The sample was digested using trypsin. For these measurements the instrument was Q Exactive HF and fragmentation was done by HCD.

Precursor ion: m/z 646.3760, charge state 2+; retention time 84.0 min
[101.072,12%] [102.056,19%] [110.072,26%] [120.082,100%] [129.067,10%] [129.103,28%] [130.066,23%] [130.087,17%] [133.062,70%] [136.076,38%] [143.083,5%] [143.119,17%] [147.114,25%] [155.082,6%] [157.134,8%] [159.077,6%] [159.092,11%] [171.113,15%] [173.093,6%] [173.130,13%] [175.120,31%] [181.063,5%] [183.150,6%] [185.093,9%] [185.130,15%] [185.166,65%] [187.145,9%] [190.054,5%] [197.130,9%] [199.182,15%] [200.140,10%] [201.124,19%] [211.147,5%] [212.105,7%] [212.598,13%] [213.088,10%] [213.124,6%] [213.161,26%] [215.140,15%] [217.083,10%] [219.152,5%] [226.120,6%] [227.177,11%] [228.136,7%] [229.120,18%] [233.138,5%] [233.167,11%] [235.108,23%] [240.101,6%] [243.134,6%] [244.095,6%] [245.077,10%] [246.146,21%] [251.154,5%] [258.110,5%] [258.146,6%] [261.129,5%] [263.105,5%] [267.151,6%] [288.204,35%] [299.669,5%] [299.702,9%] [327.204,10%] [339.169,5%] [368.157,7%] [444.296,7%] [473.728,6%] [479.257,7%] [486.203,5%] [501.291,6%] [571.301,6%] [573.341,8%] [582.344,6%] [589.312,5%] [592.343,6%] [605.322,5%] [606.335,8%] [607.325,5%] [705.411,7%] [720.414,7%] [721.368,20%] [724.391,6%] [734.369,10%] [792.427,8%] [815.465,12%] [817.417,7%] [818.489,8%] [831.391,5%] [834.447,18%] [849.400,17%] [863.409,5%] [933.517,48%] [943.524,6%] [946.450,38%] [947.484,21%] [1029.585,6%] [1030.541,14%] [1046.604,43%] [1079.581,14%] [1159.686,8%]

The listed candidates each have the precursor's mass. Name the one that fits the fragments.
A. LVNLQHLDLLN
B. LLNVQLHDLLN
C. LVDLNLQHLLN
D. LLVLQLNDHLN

Answer: A

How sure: 99%
Peak identities: immonium Q (101.072), immonium H (110.072), y1 (133.062), a2 (185.166), b2 (213.161), y2-H2O (228.136), y2-NH3 (229.120), y2 (246.146), b3 (327.204), b6 (705.411), y6 (724.391), b7 (818.489), y7-H2O (834.447), b8 (933.517), b9-NH3 (1029.585), b9 (1046.604), y9 (1079.581), b10 (1159.686)